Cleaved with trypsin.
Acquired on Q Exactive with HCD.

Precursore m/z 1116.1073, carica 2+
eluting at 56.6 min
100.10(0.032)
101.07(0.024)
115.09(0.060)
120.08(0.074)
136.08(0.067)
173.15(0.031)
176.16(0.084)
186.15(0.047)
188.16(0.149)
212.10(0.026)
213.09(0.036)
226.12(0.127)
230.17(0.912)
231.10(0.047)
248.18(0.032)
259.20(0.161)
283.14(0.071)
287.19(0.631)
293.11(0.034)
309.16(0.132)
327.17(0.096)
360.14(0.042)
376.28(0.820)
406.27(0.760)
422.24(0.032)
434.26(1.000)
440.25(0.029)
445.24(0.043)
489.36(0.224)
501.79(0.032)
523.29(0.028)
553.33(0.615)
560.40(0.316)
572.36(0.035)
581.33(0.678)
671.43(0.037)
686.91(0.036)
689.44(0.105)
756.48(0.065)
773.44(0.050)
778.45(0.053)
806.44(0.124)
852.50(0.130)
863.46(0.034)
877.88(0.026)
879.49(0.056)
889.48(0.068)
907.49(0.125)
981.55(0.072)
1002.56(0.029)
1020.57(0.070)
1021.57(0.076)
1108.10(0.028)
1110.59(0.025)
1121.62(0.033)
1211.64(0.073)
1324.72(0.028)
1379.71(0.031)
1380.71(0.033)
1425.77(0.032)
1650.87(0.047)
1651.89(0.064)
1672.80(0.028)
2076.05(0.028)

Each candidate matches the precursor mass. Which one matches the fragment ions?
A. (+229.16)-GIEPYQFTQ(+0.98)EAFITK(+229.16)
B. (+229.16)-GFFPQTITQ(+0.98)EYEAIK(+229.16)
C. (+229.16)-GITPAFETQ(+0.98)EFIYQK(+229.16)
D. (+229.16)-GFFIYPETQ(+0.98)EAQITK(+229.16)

B
For the b and y ions, the match counts are 2 for A, 19 for B, 2 for C and 5 for D.

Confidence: 0.99
Annotated peaks:
101.07 imm. Q
120.08 imm. F
136.08 imm. Y
213.09 int(TQ(+0.98)-H2O)
226.12 int(PQ)
230.17 whole tag
231.10 int(TQ(+0.98))
259.20 a1
287.19 b1
293.11 int(EY)
309.16 int(PQT-H2O)
327.17 int(PQT)
360.14 int(TQ(+0.98)E)
376.28 y1
406.27 a2
434.26 b2
440.25 int(PQTI)
489.36 y2
553.33 a3
560.40 y3
581.33 b3
671.43 y4-H2O
689.44 y4
778.45 a5
806.44 b5
852.50 y5
879.49 a6
889.48 b6-H2O
907.49 b6
981.55 y6
1002.56 b7-H2O
1020.57 b7
1021.57 b7 isotope
1110.59 y7
1121.62 b8
1211.64 y8
1324.72 y9
1379.71 b10
1380.71 b10 isotope
1425.77 y10
1650.87 y12
1651.89 y12 isotope